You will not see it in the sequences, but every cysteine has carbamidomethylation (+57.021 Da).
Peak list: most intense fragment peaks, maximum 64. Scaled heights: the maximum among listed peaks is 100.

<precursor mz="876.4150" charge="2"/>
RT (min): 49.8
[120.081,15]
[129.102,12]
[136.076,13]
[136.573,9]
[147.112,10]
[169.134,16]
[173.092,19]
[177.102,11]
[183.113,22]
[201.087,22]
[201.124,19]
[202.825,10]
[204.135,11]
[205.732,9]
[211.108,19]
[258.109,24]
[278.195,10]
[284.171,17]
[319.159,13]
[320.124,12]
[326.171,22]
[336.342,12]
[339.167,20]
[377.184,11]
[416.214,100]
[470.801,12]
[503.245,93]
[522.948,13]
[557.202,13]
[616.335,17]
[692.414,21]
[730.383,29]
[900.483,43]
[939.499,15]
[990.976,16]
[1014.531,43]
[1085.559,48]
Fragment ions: 147.112 is y1 | 204.135 is y2 | 319.159 is y3 | 416.214 is y4 | 503.245 is y5 | 616.335 is y6 | 730.383 is y7 | 900.483 is y9 | 1014.531 is y10 | 1085.559 is y11 | 201.087 is b2 | 258.109 is b3 | 129.102 is y1-H2O | 173.092 is a2 | 183.113 is internal-IS-H2O | 201.124 is internal-IS | 320.124 is internal-GFD | 120.081 is F immonium
Best match: AEGFDFANGINISPDGK
Est. probability: 0.99
Other contenders: none
PTMs: none; Monoisotopic mass: 1750.8162 Da; Error: -0.4 ppm; Share of listed intensity explained: 67%; From protein: Serum paraoxonase/arylesterase 1 (PON1, P27169); Protein positions: 217-233; Protein's organism: Homo sapiens; Observed mass: 1750.815 Da

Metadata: The sample is from Homo sapiens. Fragmentation technique: HCD.